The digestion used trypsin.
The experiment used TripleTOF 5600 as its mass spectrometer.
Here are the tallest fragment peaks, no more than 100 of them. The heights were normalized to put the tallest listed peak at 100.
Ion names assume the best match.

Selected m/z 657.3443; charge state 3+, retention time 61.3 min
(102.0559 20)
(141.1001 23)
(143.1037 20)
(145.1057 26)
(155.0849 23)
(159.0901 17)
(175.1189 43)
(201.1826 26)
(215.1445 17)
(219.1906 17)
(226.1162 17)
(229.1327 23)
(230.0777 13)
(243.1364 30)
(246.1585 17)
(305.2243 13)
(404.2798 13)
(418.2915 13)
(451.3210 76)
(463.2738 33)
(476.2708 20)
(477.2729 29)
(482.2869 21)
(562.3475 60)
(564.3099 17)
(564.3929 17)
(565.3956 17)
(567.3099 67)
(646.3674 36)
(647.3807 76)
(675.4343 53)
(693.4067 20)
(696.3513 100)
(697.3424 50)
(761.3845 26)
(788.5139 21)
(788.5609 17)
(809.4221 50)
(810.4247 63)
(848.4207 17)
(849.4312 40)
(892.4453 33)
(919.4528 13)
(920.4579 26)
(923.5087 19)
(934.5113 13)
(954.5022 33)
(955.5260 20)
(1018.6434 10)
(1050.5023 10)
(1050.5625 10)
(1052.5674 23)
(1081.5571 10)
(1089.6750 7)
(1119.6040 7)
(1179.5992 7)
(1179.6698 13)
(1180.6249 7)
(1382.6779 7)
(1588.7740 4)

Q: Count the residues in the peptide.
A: 15 amino acid residues.

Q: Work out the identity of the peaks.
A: 175.1189 = y1, 246.1585 = y2, 476.2708 = y4, 646.3674 = y6, 761.3845 = y7, 848.4207 = y8, 919.4528 = y9, 567.3099 = b2, 696.3513 = b3, 809.4221 = b4, 229.1327 = y2-NH3, 102.0559 = immonium E

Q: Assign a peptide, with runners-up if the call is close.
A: [iTRAQ8plex]-FDEILEASDGIMVAR
Posterior probability: 0.99
Next best: none close

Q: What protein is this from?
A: Pyruvate kinase PKM (PKM, P14618), residues 280 to 294.

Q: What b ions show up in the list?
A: b2, b3 and b4.